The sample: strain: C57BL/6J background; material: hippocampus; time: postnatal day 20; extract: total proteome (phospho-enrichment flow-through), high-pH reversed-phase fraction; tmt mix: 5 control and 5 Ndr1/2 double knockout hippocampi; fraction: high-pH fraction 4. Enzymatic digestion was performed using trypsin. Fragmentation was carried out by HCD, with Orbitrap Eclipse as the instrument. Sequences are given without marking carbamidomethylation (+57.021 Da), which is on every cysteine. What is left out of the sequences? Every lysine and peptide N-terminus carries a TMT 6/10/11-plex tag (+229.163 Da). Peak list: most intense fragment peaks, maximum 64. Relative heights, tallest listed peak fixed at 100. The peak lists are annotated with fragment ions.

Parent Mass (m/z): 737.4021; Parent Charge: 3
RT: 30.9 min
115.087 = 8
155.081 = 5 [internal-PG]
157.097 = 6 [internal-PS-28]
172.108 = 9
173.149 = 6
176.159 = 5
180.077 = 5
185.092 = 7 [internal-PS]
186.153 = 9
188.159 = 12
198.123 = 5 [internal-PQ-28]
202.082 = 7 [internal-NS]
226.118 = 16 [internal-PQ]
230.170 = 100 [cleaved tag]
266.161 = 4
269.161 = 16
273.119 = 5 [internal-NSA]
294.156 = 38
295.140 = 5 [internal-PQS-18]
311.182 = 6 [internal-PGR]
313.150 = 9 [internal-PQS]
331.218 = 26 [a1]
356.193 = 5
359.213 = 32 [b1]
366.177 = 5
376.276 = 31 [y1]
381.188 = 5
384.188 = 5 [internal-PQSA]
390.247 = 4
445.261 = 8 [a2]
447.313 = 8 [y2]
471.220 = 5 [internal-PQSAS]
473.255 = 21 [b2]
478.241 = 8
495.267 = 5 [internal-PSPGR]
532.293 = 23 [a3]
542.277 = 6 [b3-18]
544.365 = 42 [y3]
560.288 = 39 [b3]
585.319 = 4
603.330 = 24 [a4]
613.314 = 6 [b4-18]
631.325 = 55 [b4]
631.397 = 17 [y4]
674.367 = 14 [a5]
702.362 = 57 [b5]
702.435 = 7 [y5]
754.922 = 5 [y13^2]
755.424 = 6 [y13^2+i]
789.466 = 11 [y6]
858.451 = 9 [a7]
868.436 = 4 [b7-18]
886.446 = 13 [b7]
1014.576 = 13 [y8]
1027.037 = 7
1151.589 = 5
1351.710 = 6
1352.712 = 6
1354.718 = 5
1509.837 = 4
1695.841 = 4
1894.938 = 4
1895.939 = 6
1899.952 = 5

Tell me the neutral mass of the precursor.
From (m/z − 1.00728) × 3 we get 2209.184 Da.

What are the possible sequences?
ENSAAPSPGRPQSASPAK - very strong, 99%

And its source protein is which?
Paralemmin-1 (Palm, Q9Z0P4), residues 110 to 127.